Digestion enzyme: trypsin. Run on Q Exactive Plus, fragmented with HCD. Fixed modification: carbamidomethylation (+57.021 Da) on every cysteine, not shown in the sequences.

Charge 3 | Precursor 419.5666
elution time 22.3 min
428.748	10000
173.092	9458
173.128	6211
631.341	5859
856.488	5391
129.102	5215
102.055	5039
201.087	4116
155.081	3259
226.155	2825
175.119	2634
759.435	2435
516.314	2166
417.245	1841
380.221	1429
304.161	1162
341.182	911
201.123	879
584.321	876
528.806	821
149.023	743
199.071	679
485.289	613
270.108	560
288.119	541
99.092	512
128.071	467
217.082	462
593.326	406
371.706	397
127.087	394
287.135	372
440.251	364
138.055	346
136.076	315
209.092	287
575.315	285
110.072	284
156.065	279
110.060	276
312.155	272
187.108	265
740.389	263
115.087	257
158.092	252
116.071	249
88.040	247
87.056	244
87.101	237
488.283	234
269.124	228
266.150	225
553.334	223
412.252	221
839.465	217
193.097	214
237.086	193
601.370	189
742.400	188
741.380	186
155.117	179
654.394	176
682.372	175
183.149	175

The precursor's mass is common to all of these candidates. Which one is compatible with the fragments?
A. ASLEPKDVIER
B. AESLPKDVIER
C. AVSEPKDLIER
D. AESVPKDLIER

B

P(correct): 99%
Peaks accounted for: 88.040 [Imm-D]; 102.055 [Imm-E]; 158.092 [y1-NH3]; 173.092 [a2]; 173.128 [int(SL-CO)]; 175.119 [y1]; 199.071 [int(ES-H2O)]; 201.087 [b2]; 201.123 [int(SL)]; 217.082 [int(ES)]; 226.155 [int(PK)]; 270.108 [b3-H2O]; 287.135 [y2-NH3]; 288.119 [b3]; 304.161 [y2]; 341.182 [int(PKD)]; 371.706 [y6-NH3(2+)]; 380.221 [y6(2+)]; 417.245 [y3]; 428.748 [y7(2+)]; 440.251 [int(PKDV)]; 485.289 [y8(2+)]; 516.314 [y4]; 528.806 [y9(2+)]; 553.334 [int(PKDVI)]; 584.321 [y10-H2O(2+)]; 593.326 [y10(2+)]; 631.341 [y5]; 682.372 [int(PKDVIE)]; 741.380 [b7]; 759.435 [y6]; 839.465 [y7-NH3]; 856.488 [y7]